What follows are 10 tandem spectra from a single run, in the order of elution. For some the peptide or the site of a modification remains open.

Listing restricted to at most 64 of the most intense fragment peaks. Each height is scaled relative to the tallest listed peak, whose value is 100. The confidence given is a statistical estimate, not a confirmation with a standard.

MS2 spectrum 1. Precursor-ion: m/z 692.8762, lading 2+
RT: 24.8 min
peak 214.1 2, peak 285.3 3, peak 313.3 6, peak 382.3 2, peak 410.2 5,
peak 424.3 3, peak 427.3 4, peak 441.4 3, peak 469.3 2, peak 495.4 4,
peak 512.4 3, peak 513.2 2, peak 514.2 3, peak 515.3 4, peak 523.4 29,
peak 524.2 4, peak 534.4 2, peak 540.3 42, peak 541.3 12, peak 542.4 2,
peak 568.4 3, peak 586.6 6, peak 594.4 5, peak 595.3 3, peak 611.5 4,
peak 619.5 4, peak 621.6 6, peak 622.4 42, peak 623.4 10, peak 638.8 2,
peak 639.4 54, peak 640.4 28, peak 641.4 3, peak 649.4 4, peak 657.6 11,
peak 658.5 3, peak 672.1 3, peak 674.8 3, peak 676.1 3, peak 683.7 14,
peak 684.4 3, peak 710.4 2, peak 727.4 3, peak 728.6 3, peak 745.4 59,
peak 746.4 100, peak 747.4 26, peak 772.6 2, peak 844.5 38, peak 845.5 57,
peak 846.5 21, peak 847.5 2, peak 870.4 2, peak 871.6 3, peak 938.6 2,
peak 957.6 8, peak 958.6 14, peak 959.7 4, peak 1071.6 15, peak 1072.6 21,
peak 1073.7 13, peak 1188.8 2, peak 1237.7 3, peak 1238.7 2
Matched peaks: nothing assigned
Candidate peptides: none found

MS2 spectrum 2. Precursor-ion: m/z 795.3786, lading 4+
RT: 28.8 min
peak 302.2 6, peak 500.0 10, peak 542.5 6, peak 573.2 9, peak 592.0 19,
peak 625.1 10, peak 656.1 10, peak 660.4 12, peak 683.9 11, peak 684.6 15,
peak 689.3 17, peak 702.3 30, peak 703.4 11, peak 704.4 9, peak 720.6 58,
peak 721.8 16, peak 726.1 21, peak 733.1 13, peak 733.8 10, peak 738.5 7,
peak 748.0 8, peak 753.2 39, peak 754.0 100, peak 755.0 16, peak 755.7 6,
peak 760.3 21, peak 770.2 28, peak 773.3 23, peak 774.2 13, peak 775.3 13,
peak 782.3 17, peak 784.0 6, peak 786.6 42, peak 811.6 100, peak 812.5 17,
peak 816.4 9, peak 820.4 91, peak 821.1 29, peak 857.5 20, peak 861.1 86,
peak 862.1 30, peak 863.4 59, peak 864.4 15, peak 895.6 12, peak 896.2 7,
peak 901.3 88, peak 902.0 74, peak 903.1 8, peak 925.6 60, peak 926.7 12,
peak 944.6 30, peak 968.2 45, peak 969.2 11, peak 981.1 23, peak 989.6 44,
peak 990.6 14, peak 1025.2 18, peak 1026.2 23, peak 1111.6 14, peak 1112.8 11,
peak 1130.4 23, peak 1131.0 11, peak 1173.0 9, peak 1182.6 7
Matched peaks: nothing assigned
Candidate peptides: no confident match

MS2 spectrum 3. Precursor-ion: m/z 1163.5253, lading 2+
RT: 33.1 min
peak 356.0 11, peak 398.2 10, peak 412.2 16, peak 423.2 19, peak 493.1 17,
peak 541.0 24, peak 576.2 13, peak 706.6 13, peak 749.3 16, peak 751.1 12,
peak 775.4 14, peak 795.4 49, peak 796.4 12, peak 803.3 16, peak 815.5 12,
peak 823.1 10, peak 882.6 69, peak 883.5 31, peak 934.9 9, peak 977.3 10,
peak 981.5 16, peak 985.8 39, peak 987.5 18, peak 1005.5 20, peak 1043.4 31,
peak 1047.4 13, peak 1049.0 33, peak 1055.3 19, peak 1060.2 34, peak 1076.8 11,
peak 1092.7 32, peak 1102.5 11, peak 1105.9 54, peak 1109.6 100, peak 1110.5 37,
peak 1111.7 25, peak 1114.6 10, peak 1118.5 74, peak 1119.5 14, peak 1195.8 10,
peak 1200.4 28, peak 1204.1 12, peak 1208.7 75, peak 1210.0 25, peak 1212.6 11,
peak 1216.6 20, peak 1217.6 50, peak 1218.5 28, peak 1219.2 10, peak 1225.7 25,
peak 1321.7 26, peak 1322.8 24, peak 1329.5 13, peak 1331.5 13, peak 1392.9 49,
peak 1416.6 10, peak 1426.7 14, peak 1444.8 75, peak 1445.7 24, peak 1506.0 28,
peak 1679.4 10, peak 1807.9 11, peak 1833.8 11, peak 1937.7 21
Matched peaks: nothing assigned
Candidate peptides: no reliable match

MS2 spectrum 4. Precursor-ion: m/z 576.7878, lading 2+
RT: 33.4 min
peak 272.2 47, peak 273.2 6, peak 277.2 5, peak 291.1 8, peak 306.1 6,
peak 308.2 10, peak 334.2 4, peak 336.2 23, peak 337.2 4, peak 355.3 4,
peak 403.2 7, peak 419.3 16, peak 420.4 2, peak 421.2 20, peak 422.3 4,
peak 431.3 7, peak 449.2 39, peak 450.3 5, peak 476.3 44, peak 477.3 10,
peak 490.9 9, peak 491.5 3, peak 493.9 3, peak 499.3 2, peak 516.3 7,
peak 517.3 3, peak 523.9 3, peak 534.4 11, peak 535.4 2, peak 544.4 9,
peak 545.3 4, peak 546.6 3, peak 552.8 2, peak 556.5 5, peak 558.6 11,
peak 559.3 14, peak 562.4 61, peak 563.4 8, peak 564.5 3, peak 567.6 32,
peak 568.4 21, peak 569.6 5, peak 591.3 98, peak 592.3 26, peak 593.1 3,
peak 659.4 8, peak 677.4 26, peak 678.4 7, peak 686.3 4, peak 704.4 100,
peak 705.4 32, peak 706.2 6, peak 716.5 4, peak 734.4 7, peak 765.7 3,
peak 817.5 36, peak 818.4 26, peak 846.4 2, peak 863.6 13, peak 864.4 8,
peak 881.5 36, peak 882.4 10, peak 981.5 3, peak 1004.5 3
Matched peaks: nothing assigned
Candidate peptides: no confident match

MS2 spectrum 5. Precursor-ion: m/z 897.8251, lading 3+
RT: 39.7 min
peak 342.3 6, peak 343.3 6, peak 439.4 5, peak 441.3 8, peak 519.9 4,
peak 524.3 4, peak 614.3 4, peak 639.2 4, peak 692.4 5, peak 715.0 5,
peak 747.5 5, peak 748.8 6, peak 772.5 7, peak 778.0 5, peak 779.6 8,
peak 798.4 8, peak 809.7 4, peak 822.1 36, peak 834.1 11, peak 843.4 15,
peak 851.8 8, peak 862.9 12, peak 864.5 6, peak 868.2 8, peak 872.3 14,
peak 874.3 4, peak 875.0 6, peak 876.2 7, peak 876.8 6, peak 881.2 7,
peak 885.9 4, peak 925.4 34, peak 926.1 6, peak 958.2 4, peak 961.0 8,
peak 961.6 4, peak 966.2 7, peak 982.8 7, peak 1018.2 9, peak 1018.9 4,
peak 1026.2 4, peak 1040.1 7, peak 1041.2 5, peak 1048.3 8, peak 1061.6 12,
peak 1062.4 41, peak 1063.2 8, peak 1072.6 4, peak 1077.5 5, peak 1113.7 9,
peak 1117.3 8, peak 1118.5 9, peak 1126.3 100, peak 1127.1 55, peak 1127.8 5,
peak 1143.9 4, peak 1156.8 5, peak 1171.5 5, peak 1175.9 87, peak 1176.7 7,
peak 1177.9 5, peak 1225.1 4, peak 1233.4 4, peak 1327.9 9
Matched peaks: nothing assigned
Candidate peptides: no confident match

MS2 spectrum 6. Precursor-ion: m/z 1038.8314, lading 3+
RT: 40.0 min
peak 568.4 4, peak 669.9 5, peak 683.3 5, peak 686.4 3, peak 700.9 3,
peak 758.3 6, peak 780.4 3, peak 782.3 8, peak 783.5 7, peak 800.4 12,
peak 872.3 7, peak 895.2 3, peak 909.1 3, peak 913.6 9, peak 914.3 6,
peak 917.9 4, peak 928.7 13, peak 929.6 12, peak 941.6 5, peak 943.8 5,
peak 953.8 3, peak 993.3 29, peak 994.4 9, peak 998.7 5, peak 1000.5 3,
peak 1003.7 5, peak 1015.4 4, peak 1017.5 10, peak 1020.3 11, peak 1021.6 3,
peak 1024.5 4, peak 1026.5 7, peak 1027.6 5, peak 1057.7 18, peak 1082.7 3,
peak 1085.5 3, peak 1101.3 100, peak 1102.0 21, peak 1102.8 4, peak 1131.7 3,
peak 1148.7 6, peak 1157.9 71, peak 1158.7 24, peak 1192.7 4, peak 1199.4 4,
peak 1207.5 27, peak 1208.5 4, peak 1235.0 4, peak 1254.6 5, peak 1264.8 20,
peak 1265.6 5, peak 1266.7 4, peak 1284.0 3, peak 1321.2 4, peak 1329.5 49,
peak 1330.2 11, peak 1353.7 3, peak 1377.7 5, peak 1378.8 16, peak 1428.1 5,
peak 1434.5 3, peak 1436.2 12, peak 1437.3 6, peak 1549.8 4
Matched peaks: nothing assigned
Candidate peptides: no confident match

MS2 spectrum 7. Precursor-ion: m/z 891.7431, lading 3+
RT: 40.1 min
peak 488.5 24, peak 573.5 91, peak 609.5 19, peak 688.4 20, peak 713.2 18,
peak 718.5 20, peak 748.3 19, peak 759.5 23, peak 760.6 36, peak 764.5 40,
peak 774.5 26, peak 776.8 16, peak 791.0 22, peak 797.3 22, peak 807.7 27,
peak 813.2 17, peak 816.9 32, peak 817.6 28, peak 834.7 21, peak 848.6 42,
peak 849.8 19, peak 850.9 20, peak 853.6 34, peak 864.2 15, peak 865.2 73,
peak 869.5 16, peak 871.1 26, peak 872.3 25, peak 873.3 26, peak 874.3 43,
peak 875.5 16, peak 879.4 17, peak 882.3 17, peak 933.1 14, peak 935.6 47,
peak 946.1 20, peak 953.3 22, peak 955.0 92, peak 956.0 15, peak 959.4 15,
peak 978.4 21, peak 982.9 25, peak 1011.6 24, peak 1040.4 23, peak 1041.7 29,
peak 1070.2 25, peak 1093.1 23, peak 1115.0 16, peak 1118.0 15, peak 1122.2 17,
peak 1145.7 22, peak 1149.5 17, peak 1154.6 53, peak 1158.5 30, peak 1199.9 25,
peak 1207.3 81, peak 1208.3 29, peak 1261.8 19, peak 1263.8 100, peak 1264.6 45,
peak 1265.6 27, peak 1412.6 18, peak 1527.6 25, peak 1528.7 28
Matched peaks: nothing assigned
Candidate peptides: not identified

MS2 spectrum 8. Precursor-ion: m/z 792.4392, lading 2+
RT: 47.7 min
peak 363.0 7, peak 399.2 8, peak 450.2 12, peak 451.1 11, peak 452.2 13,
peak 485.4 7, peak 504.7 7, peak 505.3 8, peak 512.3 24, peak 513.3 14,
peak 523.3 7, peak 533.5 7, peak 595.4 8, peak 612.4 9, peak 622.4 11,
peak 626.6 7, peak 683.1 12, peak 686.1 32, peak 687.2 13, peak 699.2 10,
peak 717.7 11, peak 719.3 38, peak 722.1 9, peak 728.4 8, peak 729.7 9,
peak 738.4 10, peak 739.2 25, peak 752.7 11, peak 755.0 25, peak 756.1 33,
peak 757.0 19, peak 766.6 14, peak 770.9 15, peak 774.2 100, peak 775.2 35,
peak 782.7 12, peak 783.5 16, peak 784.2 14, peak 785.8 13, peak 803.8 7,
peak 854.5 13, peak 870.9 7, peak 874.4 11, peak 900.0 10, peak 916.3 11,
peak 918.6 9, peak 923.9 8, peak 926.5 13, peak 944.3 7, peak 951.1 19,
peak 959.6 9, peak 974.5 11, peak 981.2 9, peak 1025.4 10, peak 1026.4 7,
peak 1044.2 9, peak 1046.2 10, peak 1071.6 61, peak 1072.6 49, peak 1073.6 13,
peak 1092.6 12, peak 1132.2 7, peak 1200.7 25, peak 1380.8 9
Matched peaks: nothing assigned
Candidate peptides: none found

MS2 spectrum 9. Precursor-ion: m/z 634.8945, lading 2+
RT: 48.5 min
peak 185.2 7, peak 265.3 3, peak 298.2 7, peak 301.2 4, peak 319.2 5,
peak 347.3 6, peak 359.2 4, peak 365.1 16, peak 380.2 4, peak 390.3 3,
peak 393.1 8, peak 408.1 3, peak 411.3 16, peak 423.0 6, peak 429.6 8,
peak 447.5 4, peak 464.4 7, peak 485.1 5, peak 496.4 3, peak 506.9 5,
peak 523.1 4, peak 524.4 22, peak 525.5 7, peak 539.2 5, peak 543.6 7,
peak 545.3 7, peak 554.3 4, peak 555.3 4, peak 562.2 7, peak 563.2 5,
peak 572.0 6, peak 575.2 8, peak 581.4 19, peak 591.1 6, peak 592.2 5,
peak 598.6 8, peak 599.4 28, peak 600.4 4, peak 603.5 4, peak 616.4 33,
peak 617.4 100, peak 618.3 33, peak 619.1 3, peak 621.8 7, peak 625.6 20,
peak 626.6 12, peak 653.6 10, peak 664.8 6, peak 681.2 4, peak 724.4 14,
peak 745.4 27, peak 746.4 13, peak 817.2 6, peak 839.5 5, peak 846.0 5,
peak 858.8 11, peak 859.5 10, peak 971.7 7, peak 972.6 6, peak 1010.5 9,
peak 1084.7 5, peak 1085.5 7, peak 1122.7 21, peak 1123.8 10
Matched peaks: nothing assigned
Candidate peptides: no reliable match

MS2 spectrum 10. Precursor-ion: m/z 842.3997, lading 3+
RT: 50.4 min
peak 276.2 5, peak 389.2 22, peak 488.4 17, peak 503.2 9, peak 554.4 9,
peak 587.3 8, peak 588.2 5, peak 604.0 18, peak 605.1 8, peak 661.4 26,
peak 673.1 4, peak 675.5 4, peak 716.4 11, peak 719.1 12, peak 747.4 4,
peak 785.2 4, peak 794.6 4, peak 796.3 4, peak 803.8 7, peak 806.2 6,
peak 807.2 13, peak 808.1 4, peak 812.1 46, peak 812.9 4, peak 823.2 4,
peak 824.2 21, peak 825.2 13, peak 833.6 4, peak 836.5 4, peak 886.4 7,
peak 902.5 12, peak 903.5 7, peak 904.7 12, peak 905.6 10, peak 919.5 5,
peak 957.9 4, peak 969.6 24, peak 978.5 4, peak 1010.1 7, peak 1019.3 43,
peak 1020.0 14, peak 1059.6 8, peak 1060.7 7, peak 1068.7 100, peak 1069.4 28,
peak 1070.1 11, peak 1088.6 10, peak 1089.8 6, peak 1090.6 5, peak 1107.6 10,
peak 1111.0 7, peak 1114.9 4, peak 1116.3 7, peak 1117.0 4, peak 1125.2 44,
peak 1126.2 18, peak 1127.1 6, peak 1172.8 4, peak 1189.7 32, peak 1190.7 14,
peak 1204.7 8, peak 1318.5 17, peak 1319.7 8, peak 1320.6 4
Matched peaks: nothing assigned
Candidate peptides: no reliable match

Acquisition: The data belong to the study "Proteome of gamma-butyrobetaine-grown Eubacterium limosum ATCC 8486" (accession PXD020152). Sample source (organism): Eubacterium limosum. Sample conditions: strain: ATCC 8486; genome: CP019962.1; material: cells; treatment: gamma-butyrobetaine as growth substrate; dose: 50 mM; medium: defined anaerobic low salt medium. Cleavage enzyme: trypsin. What were the spectra measured on? Orbitrap Fusion. The fragment scans are low resolution (about ±0.5 m/z).